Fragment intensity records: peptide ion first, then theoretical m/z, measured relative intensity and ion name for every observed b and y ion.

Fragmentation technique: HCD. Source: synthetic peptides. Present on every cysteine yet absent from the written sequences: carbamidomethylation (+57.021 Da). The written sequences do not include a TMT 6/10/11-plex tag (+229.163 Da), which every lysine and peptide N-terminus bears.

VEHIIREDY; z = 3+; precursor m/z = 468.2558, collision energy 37
(182.08, 5.0) "y1"
(298.17, 17.0) "b3++"
(329.24, 21.0) "b1"
(354.72, 2.0) "b4++"
(458.28, 100.0) "b2"
(473.24, 1.0) "y7++"
(582.25, 9.0) "y4"
(595.34, 39.0) "b3"
(611.34, 3.0) "b8++"
(695.34, 42.0) "y5"
(708.42, 2.0) "b4"
(808.42, 21.0) "y6"
(945.48, 1.0) "y7"

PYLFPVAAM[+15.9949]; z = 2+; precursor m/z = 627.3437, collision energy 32
(166.05, 47.0) "y1"
(237.09, 27.0) "y2"
(308.13, 10.0) "y3"
(490.29, 8.0) "b2"
(504.25, 5.0) "y5"
(603.37, 34.0) "b3"
(750.44, 100.0) "b4"
(847.49, 7.0) "b5"
(946.56, 36.0) "b6"
(1017.60, 29.0) "b7"
(1088.63, 13.0) "b8"

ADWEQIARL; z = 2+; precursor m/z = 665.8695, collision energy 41
(288.20, 7.0) "y2"
(301.21, 25.0) "b1"
(359.24, 15.0) "y3"
(416.23, 100.0) "b2"
(472.32, 8.0) "y4"
(600.38, 17.0) "y5"
(602.31, 45.0) "b3"
(729.43, 7.0) "y6"
(731.36, 65.0) "b4"
(859.41, 71.0) "b5"
(915.50, 44.0) "y7"
(972.50, 15.0) "b6"
(1030.53, 12.0) "y8"
(1043.54, 10.0) "b7"

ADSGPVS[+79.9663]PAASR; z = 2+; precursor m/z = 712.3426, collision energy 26
(175.12, 14.0) "y1"
(262.15, 13.0) "y2"
(301.21, 7.0) "b1"
(333.19, 6.0) "y3"
(416.23, 33.0) "b2"
(501.28, 100.0) "y5"
(503.27, 6.0) "b3"
(560.29, 7.0) "b4"
(668.28, 2.0) "y6"
(756.41, 5.0) "b6"
(1008.45, 7.0) "y10"
(1091.50, 3.0) "b9"
(1162.53, 4.0) "b10"

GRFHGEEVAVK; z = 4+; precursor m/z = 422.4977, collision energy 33
(238.18, 3.0) "y2++"
(305.17, 1.0) "b6+++"
(348.18, 5.0) "b7+++"
(364.21, 2.0) "b4++"
(376.28, 74.0) "y1"
(392.72, 2.0) "b5++"
(457.25, 18.0) "b6++"
(475.34, 36.0) "y2"
(521.77, 100.0) "b7++"
(546.38, 14.0) "y3"
(571.30, 40.0) "b8++"
(606.82, 26.0) "b9++"

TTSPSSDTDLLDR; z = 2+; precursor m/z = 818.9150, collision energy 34
(175.12, 93.0) "y1"
(290.15, 6.0) "y2"
(331.22, 34.0) "b1"
(403.23, 6.0) "y3"
(432.27, 29.0) "b2"
(516.31, 100.0) "y4"
(519.30, 48.0) "b3"
(559.77, 2.0) "y10++"
(631.34, 4.0) "y5"
(703.38, 9.0) "b5"
(732.39, 56.0) "y6"
(790.41, 6.0) "b6"
(847.42, 3.0) "y7"
(905.44, 38.0) "b7"
(934.45, 3.0) "y8"
(1006.49, 3.0) "b8"
(1021.48, 3.0) "y9"
(1118.53, 24.0) "y10"
(1121.52, 46.0) "b9"
(1205.56, 12.0) "y11"
(1234.60, 9.0) "b10"
(1306.61, 19.0) "y12"
(1347.68, 3.0) "b11"
(1462.71, 18.0) "b12"

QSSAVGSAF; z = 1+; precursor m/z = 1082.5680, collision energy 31
(237.12, 1.0) "y2"
(358.23, 34.0) "b1"
(445.26, 23.0) "b2"
(532.29, 41.0) "b3"
(603.33, 100.0) "b4"
(702.40, 76.0) "b5"
(759.42, 38.0) "b6"
(846.45, 46.0) "b7"
(917.49, 28.0) "b8"

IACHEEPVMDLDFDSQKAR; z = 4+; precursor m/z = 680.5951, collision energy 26
(175.12, 12.1) "y1"
(246.16, 3.0) "y2"
(343.25, 7.6) "b1"
(356.19, 48.5) "b4++"
(409.76, 36.4) "y5++"
(414.29, 16.7) "b2"
(420.72, 75.8) "b5++"
(485.24, 71.2) "b6++"
(533.76, 12.1) "b7++"
(540.80, 33.3) "y7++"
(574.32, 53.0) "b3"
(583.30, 7.6) "b8++"
(584.30, 9.1) "y13+++"
(598.32, 9.1) "y8++"
(654.86, 31.8) "y9++"
(706.33, 4.5) "b10++"
(711.38, 19.7) "b4"
(712.37, 25.8) "y10++"
(777.89, 50.0) "y11++"
(818.50, 10.6) "y5"
(827.43, 22.7) "y12++"
(840.42, 13.6) "b5"
(849.09, 3.0) "b18+++"
(875.95, 100.0) "y13++"
(940.47, 16.7) "y14++"
(969.47, 21.2) "b6"
(1005.00, 7.6) "y15++"
(1080.60, 6.1) "y7"
(1195.63, 6.1) "y8"
(1308.71, 3.0) "y9"
(1423.74, 3.0) "y10"
(1554.78, 4.5) "y11"

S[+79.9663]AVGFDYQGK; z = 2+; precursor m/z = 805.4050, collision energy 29
(376.28, 28.0) "y1"
(397.17, 47.0) "b1"
(433.30, 56.0) "y2"
(468.21, 9.0) "b2"
(561.36, 24.0) "y3"
(567.27, 37.0) "b3"
(607.32, 1.0) "y9++"
(624.30, 11.0) "b4"
(724.42, 100.0) "y4"
(771.36, 11.0) "b5"
(839.45, 27.0) "y5"
(886.39, 30.0) "b6"
(986.51, 14.0) "y6"
(1043.54, 55.0) "y7"
(1049.45, 4.0) "b7"
(1142.60, 18.0) "y8"
(1177.51, 5.0) "b8"
(1213.64, 27.0) "y9"

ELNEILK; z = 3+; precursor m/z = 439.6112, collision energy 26
(245.18, 25.6) "y2++"
(301.73, 4.7) "y3++"
(359.21, 9.3) "b1"
(366.25, 4.7) "y4++"
(376.28, 88.4) "y1"
(489.36, 88.4) "y2"
(586.34, 76.8) "b3"
(602.44, 27.9) "y3"
(731.49, 100.0) "y4"

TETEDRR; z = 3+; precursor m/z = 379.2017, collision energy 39
(166.11, 71.0) "y2++"
(175.12, 100.0) "y1"
(223.63, 40.0) "y3++"
(331.22, 49.0) "b1"
(338.67, 11.0) "y5++"
(460.26, 43.0) "b2"
(561.31, 13.0) "b3"
(805.38, 6.0) "y6"

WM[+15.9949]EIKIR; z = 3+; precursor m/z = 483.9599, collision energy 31
(175.12, 86.7) "y1"
(379.78, 100.0) "y4++"
(416.25, 13.3) "b1"
(444.30, 6.7) "y5++"
(517.82, 6.7) "y6++"
(563.28, 6.7) "b2"
(581.84, 73.3) "b5++"
(638.38, 53.3) "b6++"
(692.33, 33.3) "b3"

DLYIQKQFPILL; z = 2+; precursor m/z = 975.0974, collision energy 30
(345.20, 18.2) "b1"
(455.32, 13.6) "y4"
(458.28, 13.6) "b2"
(602.39, 4.5) "y5"
(610.38, 9.1) "b6++"
(621.34, 9.1) "b3"
(674.41, 36.4) "b7++"
(730.45, 9.1) "y6"
(734.43, 13.6) "b4"
(747.94, 100.0) "b8++"
(796.47, 13.6) "b9++"
(853.01, 100.0) "b10++"
(862.49, 9.1) "b5"
(909.55, 72.7) "b11++"
(1219.75, 4.5) "b6"
(1347.80, 9.1) "b7"
(1494.87, 13.6) "b8"

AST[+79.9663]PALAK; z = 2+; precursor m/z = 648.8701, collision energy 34
(301.21, 14.0) "b1"
(376.28, 18.0) "y1"
(388.24, 7.0) "b2"
(447.31, 14.0) "y2"
(560.40, 8.0) "y3"
(569.25, 8.0) "b3"
(631.43, 2.0) "y4"
(728.49, 100.0) "y5"
(737.34, 2.0) "b5"
(850.43, 1.0) "b6"